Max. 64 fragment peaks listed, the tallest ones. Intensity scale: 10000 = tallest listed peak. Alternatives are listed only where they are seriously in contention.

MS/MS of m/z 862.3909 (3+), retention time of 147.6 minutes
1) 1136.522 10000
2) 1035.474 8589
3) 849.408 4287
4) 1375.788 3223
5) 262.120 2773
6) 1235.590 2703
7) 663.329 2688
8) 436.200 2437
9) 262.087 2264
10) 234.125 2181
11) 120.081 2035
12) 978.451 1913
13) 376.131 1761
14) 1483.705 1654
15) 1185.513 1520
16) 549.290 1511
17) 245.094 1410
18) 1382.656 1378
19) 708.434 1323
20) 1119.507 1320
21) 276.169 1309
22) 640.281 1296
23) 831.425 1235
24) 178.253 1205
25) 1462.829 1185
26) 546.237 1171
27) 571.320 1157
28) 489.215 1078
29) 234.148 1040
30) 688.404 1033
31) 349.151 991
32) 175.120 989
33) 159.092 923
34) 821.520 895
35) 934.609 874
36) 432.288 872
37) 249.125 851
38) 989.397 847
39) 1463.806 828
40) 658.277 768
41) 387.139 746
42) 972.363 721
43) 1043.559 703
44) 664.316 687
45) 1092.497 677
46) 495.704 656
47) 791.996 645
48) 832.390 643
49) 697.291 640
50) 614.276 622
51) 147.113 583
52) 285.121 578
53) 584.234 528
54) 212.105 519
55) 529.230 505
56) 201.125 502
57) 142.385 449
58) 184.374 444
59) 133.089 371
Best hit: TC[+57.0215]NLGPC[+57.0215]EGLTFVTGEWNLC[+57.0215]TR 0.99
Molecular formula: C109H169N31O36S3
Theoretical neutral mass: 2584.1509 Da
Precursor mass error: +0.0 ppm
Matched intensity: 60%
Bonds covered: 17 of 21
Source protein: Papilin (mig-6, O76840)
Residues: 518-539
Species: Caenorhabditis elegans
Observed mass: 2584.151 Da
Order taken from the database: T1-C2, P6-G9
Matched peaks: 120.081 immonium F, 159.092 immonium W, 175.120 y1, 201.125 internal VT, 249.125 internal TF, 262.087 b2, 276.169 y2, 376.131 b3, 436.200 y3, 489.215 b4, 546.237 b5, 549.290 y4, 663.329 y5, 849.408 y6, 972.363 b9-NH3, 978.451 y7, 989.397 b9, 1035.474 y8, 1136.522 y9, 1185.513 b11-H2O, 1235.590 y10, 1382.656 y11, 1483.705 y12

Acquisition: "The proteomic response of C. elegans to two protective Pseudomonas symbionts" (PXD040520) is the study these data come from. Source organism: Caenorhabditis elegans. Experimental condition: material: whole body; genotype: wild type; treatment: Pseudomonas lurida MYb11; time: 12 h post L4 (young adult); medium: peptone-free medium plates. The digesting enzyme was trypsin. Instrument = Orbitrap Fusion Lumos; fragmentation = HCD.